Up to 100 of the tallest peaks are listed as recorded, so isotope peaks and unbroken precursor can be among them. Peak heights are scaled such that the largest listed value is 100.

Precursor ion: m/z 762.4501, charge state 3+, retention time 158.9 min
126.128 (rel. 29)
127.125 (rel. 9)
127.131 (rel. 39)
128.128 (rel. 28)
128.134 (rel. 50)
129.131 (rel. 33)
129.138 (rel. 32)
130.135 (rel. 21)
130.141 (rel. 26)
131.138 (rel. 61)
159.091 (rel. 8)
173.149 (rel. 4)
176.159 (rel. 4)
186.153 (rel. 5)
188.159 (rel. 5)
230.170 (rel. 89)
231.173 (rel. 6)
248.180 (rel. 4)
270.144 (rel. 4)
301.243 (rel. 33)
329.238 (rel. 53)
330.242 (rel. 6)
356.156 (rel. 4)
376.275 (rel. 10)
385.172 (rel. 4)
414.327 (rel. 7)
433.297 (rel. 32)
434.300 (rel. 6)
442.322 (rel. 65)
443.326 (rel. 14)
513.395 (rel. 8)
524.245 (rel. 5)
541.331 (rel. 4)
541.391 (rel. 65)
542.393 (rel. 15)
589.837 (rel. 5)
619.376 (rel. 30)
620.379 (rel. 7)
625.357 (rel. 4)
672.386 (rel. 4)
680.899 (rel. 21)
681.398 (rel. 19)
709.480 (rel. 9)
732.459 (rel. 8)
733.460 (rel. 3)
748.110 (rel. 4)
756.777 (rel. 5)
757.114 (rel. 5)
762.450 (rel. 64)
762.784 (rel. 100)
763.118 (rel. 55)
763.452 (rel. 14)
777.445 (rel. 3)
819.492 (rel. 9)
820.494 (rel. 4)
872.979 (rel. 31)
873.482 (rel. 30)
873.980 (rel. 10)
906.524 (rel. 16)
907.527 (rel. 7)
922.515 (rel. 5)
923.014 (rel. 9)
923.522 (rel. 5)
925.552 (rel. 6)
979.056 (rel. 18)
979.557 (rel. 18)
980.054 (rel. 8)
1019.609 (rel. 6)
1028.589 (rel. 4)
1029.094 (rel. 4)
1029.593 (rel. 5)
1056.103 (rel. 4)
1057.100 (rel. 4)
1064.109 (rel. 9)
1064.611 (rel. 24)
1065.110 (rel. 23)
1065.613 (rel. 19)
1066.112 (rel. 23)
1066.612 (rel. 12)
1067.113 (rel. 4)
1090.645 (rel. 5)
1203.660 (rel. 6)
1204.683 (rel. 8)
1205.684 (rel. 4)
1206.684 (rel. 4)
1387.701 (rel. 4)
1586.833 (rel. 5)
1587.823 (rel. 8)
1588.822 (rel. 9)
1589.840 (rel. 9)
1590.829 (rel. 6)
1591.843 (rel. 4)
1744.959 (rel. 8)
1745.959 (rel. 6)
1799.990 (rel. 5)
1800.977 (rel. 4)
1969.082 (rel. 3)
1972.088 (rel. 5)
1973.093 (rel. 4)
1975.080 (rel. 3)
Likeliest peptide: (+229.16)-VLVPATDRNALSSLWGK(+229.16)
Estimated confidence: near certain, 99%
Theoretical neutral mass: 2284.3309 Da | Precursor error: -1.1 ppm | Cleavages seen: 14 of 16 | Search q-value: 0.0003 | Protein: Eukaryotic translation initiation factor 3 subunit E (EIF3E, P60228) | Residues: 156-172
Matched peaks: 376.275 is y1, 433.297 is y2, 619.376 is y3, 732.459 is y4, 819.492 is y5, 906.524 is y6, 1019.609 is y7, 1090.645 is y8, 1204.683 is y9, 680.899 is y10^2, 1744.959 is y14, 872.979 is y14^2, 922.515 is y15^2, 979.056 is y16^2, 329.238 is b1, 442.322 is b2, 541.391 is b3, 709.480 is b5, 925.552 is b7, 541.331 is b8^2, 777.445 is b13^2, 672.386 is y10-NH3^2, 589.837 is b9-NH3^2, 625.357 is b10-NH3^2, 301.243 is a1, 414.327 is a2, 513.395 is a3, 756.777 is parent-NH3^3, 762.450 is parent^3, 270.144 is int(PAT), 385.172 is int(PATD), 159.091 is Imm-W, 230.170 is whole tag, 126.128 is tag reporter, 127.125 is tag reporter, 127.131 is tag reporter, 128.128 is tag reporter, 128.134 is tag reporter, 129.131 is tag reporter, 129.138 is tag reporter, 130.135 is tag reporter, 130.141 is tag reporter, 131.138 is tag reporter, 231.173 is whole tag M+1, 330.242 is b1 M+1, 434.300 is y2 M+1, 443.326 is b2 M+1, 542.393 is b3 M+1, 620.379 is y3 M+1, 681.398 is y10^2 M+1, 733.460 is y4 M+1, 757.114 is parent-NH3^3 M+1, 762.784 is parent^3 M+1, 763.118 is parent^3 M+2, 763.452 is parent^3 M+3, 820.494 is y5 M+1, 873.482 is y14^2 M+1, 873.980 is y14^2 M+2, 907.527 is y6 M+1, 923.014 is y15^2 M+1, 923.522 is y15^2 M+2, 979.557 is y16^2 M+1, 980.054 is y16^2 M+2, 1205.684 is y9 M+1, 1206.684 is y9 M+2, 1745.959 is y14 M+1

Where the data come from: Sample origin: Homo sapiens. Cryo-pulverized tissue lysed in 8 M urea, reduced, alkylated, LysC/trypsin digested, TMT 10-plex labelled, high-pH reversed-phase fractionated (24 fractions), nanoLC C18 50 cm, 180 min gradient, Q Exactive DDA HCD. Sample conditions: material: lung tissue; clinical group: never-smoker lung adenocarcinoma without EGFR or ALK alteration; extract: tryptic peptides, high-pH reversed-phase fraction, global proteome; fraction: 5. The digesting enzyme was trypsin. Instrument = Q Exactive; fragmentation = HCD.